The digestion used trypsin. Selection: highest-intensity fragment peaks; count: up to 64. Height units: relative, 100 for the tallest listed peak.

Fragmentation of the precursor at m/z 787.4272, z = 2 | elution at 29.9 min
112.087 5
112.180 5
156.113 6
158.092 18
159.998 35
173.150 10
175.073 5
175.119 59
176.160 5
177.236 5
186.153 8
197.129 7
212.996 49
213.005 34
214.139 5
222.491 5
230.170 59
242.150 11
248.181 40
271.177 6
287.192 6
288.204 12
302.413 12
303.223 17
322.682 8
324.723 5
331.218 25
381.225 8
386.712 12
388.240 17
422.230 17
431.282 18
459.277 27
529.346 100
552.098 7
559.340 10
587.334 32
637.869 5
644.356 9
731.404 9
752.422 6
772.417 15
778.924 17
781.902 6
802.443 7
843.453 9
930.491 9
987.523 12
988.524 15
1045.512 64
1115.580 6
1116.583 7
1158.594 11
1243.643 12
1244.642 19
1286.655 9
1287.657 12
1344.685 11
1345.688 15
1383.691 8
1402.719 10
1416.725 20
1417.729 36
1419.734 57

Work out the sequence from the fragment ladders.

The precursor m/z of 787.4272 at charge 2+ translates to a neutral mass of 1572.840 Da.

y series (read from the C-terminus; start 19.018, water plus a proton):
y1 175.119: +156.101 = R
y2 288.204: +113.085 = L/I
y4 529.346: +241.142 = a gap that may be L/I + Q (this step gives no order)
y6 731.404: +202.058 = a gap that may be A + M, or D + S (this step gives no order)
y7 802.443: +71.039 = A
y9 987.523: +185.080 = a gap that may be A + N, or G + Q (this step gives no order)
y10 1115.580: +128.057 = Q
y ion 1243.643: +128.063 = a gap that may be Q, or A + G (this step gives no order)
Gap between the last y ion and the whole peptide (MH+): 330.20 = T with the terminal +229.16

b ladder, read from the N-terminal end, beginning with a proton (1.007):
b1 331.218: +330.211 = T with the terminal +229.16
b2 388.240: +57.022 = G
b3 459.277: +71.037 = A
b4 587.334: +128.057 = Q
b5 644.356: +57.022 = G
b6 772.417: +128.061 = Q
b7 843.453: +71.036 = A
b8 930.491: +87.038 = S
b9 1045.512: +115.021 = D
b10 1158.594: +113.082 = L/I
b11 1286.655: +128.061 = Q
What remains between the final b ion and the whole peptide (MH+, less water)? 269.18 = a gap that may be L/I + R (this step gives no order)

We match the spectrum to [+229.1629]-TGAQGQASDIQIR, calculated mass 1572.842 Da. The steps do not tell L from I, so the letters chosen there are not shown by the ladders.

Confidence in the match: 0.99
What each peak is: 112.09 immonium R-NH3, 158.09 y1-NH3, 175.12 y1, 230.17 intact tag, 242.15 int. IQ, 271.18 y2-NH3, 288.20 y2, 303.22 a1, 331.22 b1, 388.24 b2, 431.28 a3, 459.28 b3, 529.35 y4, 559.34 a4, 587.33 b4, 644.36 b5, 731.40 y6, 772.42 b6, 778.92 precursor-NH3++, 802.44 y7, 843.45 b7, 930.49 b8, 987.52 y9, 988.52 y9 isotope, 1045.51 b9, 1115.58 y10, 1116.58 y10 isotope, 1158.59 b10, 1243.64 y12, 1286.66 b11, 1287.66 b11 isotope